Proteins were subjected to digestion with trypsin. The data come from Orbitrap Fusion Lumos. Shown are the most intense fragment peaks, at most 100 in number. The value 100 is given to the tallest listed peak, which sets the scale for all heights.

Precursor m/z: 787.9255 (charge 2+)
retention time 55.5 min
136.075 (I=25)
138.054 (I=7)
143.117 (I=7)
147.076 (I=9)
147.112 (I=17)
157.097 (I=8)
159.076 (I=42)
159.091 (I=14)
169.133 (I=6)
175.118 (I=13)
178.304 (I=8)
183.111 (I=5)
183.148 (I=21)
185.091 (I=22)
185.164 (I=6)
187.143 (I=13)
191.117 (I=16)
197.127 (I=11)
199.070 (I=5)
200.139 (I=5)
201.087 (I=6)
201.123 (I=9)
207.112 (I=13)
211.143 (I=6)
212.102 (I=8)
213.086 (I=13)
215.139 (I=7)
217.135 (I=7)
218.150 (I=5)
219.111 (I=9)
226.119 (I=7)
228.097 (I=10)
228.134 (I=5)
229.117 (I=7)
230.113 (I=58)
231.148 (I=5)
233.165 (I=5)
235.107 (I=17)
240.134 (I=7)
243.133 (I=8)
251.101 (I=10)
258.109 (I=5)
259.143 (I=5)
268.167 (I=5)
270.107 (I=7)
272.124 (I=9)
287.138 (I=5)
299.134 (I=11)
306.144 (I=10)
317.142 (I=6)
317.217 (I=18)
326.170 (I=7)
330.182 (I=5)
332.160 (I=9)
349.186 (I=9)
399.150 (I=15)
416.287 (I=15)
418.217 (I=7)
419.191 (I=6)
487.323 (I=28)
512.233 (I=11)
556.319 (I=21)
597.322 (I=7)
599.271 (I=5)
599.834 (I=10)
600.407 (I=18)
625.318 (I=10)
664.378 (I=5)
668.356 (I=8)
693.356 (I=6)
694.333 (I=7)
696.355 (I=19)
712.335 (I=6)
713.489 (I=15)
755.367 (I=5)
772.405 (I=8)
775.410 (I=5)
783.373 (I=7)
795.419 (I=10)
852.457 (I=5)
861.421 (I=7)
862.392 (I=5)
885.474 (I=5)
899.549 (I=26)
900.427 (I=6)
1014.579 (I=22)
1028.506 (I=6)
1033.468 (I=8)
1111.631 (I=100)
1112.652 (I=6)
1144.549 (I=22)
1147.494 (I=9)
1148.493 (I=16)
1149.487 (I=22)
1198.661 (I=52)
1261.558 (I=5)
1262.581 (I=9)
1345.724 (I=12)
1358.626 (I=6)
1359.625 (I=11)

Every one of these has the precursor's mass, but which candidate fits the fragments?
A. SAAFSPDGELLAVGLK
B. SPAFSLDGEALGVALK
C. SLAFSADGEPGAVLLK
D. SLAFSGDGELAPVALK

Choose A, SAAFSPDGELLAVGLK. How many b and y ions does each candidate match? 15 for A, 4 for B, 3 for C and 2 for D.

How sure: 0.99
Fragment assignments: 1111.631 y11, 230.113 b3, 1198.661 y12, 159.076 b2, 487.323 y5, 899.549 y9, 1014.579 y10, 556.319 y11++, 600.407 y6, 317.217 y3, 147.112 y1, 416.287 y4, 399.150 int(PDGE), 713.489 y7, 1345.724 y13, 512.233 int(PDGEL), 306.144 int(AFS), 625.318 int(PDGELL), 599.834 y12++, 332.160 int(FSP), 212.102 b3-H2O, 270.107 int(PDG), 228.134 int(AVG)